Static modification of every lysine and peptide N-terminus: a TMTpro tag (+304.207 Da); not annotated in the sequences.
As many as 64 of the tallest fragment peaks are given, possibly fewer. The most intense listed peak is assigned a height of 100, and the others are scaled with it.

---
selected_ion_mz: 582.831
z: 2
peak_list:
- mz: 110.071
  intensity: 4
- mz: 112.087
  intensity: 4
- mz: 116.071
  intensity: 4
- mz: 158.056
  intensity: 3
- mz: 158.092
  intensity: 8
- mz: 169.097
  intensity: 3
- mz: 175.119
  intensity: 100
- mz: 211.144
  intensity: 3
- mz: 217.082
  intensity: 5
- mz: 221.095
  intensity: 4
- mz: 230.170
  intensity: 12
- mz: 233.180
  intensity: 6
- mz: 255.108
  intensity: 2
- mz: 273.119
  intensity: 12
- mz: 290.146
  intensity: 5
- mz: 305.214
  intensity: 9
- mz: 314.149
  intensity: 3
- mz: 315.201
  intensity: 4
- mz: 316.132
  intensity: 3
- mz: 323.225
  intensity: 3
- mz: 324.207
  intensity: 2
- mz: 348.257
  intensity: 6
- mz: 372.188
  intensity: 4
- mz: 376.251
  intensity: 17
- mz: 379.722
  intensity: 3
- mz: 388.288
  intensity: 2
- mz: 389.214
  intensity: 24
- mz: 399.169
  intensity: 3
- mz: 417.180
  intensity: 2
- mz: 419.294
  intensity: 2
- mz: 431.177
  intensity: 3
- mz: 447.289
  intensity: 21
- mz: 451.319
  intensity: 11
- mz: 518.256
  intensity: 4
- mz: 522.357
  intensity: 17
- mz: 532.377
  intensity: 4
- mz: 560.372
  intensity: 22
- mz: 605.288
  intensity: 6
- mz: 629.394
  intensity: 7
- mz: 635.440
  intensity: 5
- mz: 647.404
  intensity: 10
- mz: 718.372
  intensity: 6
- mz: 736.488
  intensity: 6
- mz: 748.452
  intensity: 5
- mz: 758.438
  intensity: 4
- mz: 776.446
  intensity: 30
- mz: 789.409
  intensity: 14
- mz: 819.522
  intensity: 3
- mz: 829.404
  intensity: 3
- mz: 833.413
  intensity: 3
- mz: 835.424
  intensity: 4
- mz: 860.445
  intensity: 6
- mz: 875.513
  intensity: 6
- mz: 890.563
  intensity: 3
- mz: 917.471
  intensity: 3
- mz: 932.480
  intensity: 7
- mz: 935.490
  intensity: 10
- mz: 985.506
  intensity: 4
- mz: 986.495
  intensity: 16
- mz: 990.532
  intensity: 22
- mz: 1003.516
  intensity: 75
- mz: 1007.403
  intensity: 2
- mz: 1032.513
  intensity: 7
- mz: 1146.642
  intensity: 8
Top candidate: AAISEVDR
Certainty: firm
Mods: only the fixed ones | Formula: C43[13C]7H86N12[15N]2O17 | Explained intensity: 55% | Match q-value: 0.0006 | Protein: Clathrin light chain A (Clta, O08585) | Position in protein: 94-101 | Measured neutral mass: 1163.647 Da | Termini: one end was not made by the enzyme
Assignments:
- 175.119: y(1) +R
- 290.146: y(2) +D
- 389.214: y(3) +V
- 518.256: y(4) +E
- 605.288: y(5) +S
- 718.372: y(6) +I
- 789.409: y(7) +A
- 376.251: b(1) +A
- 447.289: b(2) +A
- 560.372: b(3) +I
- 647.404: b(4) +S
- 776.446: b(5) +E
- 875.513: b(6) +V
- 158.092: y(1)-NH3
- 273.119: y(2)-NH3
- 372.188: y(3)-NH3
- 629.394: b(4)-H2O
- 758.438: b(5)-H2O
- 348.257: a(1)
- 419.294: a(2)
- 532.377: a(3)
- 748.452: a(5)
- 217.082: int. SE
- 431.177: int. SEVD
- 112.087: imm R-NH3
- 305.214: cleaved tag

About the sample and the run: Organism(s): Mus musculus. Sample conditions: strain: C57BL/6J; genotype: wild type; mixed in run: ages 6, 15, 24 and 30 months. The peptides come from proteins digested with trypsin. Instrument = Orbitrap Fusion Lumos.